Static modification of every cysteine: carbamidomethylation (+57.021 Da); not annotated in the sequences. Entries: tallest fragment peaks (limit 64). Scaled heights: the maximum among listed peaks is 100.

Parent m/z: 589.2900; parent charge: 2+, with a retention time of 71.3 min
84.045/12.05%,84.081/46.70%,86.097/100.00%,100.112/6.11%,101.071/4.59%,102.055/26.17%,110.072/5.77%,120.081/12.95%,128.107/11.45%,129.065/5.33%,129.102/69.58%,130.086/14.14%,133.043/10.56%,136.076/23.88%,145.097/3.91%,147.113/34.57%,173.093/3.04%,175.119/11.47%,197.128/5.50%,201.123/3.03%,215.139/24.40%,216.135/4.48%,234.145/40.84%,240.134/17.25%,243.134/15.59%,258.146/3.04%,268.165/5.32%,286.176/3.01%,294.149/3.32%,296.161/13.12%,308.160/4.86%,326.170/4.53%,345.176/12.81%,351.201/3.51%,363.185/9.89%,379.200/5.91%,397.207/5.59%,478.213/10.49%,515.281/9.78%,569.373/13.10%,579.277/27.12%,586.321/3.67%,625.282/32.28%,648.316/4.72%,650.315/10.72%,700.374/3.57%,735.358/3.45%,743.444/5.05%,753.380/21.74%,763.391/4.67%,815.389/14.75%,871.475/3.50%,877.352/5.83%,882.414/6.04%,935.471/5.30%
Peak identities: 147.113 y1, 234.145 y2, 363.185 y3, 478.213 y4, 625.282 y5, 753.380 y6, 882.414 y7, 296.161 b3, 700.374 b6, 815.389 b7, 129.102 y1-H2O, 130.086 y1-NH3, 216.135 y2-H2O, 345.176 y3-H2O, 735.358 y6-H2O, 84.045 a1, 268.165 a3, 215.139 internal-LE-CO, 240.134 internal-EK-H2O, 243.134 internal-LE, 258.146 internal-EK, 84.081 imm. K-NH3, 86.097 imm. L/I, 101.071 imm. Q, 102.055 imm. E, 120.081 imm. F
Call: (pyro)-QALEKFDESK (prob. 99%)
Formula: C52H80N12O19 | Precursor mass error: -0.7 ppm | Cleavages seen: 7 of 9 | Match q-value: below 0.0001 | Protein match: Endophilin-A1 (Sh3gl2, Q62420) | Protein's organism: Mus musculus | Residues the ladder does not order: Q1-L3

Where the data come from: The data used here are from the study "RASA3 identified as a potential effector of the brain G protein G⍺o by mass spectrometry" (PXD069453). Species: Mus musculus. The sample: material: whole brain lysate immunoprecipitate; treatment: control IgG IP; extract: gel plug in-gel tryptic digest. Enzyme: trypsin. Measured on Q Exactive Plus.